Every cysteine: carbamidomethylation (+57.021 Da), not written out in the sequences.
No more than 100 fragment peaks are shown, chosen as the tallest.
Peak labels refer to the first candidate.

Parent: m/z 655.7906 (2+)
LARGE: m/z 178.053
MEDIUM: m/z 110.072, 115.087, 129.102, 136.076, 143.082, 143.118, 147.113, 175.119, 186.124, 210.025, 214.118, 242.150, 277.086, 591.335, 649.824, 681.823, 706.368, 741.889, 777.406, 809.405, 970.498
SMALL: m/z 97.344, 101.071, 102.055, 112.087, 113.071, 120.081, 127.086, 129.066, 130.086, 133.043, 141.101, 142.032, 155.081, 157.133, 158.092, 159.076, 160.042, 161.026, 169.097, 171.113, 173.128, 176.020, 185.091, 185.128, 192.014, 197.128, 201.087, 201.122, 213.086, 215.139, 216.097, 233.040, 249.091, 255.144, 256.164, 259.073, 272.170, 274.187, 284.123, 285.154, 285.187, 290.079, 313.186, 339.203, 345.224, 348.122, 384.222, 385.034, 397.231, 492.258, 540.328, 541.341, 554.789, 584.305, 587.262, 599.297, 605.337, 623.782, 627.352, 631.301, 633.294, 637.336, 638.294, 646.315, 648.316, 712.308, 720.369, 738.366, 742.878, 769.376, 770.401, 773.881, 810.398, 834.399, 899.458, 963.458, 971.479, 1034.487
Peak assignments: 175.119: y(1) +R, 274.187: y(2) +V, 345.224: y(3) +A, 492.258: y(4) +M[Oxidation], 605.337: y(5) +L, 720.369: y(6) +D, 963.458: y(8) +EN, 1034.487: y(9) +A, 277.086: b(2) +M[Oxidation]E, 348.122: b(3) +A, 158.092: y(1)-NH3, 899.458: y(8)-CH4SO, 970.498: y(9)-CH4SO, 213.086: b(2)-CH4SO, 259.073: b(2)-H2O, 284.123: b(3)-CH4SO, 249.091: a(2), 102.055: Imm-E, 112.087: Imm-R-NH3
Suggested sequence: M[Oxidation]EAENDLM[Oxidation]AVR
How sure: probable
PTMs: oxidation on M1 and oxidation on M8 | Chemical formula: C51H87N15O21S2 | Precursor error: +1.8 ppm | Cleavages seen: 8 of 10 | Protein match: Lysine--tRNA ligase (lysS, A0A1D7X6V7) | Residues: 1-11 | Precursor neutral mass: 1309.567 Da | Residues the ladder does not order: M1-E2, E4-N5

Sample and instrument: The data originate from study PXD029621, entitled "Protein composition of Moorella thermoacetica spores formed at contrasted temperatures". The sample derives from Moorella thermoacetica ATCC 39073. Enzyme used for proteolysis: trypsin. Mass spectrometer Exactive Plus, fragmentation HCD.